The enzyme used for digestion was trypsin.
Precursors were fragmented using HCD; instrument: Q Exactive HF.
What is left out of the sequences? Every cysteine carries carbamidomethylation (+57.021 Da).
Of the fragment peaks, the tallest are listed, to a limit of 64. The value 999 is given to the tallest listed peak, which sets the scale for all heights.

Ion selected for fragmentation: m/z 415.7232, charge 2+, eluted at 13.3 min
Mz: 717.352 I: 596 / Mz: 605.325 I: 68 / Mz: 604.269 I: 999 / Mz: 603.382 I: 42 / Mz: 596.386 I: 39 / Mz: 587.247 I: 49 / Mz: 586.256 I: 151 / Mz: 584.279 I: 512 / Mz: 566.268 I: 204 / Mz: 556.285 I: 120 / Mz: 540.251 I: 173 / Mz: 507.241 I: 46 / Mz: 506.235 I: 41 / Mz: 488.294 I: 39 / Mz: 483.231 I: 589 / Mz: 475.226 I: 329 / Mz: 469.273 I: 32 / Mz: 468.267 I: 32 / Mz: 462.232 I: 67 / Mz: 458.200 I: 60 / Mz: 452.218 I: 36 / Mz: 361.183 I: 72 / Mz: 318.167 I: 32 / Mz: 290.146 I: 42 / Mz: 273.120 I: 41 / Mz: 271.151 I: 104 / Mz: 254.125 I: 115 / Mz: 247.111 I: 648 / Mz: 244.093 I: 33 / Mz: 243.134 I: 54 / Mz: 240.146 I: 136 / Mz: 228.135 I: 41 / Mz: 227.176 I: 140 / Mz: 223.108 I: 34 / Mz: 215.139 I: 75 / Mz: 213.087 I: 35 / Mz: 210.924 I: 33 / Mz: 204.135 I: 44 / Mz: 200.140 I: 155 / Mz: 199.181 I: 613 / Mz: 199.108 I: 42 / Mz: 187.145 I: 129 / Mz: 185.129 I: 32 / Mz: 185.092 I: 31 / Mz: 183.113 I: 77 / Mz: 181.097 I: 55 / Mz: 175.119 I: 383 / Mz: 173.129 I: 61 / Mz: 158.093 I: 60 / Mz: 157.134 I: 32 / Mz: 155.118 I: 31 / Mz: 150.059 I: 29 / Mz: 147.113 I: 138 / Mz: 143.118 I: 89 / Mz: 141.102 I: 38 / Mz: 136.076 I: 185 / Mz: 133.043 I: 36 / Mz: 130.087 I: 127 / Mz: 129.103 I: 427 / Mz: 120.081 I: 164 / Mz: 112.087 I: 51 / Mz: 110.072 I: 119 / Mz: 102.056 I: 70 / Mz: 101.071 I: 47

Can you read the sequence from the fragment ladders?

Precursor (2+) at m/z 415.7232: neutral mass 829.432 Da.

y ladder, read from the C-terminal end, beginning with water plus a proton (19.018):
y1 175.119: +156.101 = R
y2 290.146: +115.027 = D
y3 361.183: +71.037 = A
y4 475.226: +114.043 = N
y5 604.269: +129.043 = E
y6 717.352: +113.083 = L/I
Subtract the last y ion from the whole peptide (MH+): 113.09 = L/I

Sequence matched: ILENADR (theoretical mass 829.429 Da). Caveat: nothing in these steps tells L from I.

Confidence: confident
Annotation:
m/z 604.269: y5+
m/z 199.181: a2+
m/z 717.352: y6+
m/z 175.119: y1+
m/z 475.226: y4+
m/z 586.256: y5-H2O+
m/z 227.176: b2+
m/z 361.183: y3+
m/z 102.056: imm E
m/z 158.093: y1-NH3+
m/z 458.200: y4-NH3+
m/z 112.087: imm R-NH3
m/z 587.247: y5-NH3+
m/z 290.146: y2+
m/z 273.120: y2-NH3+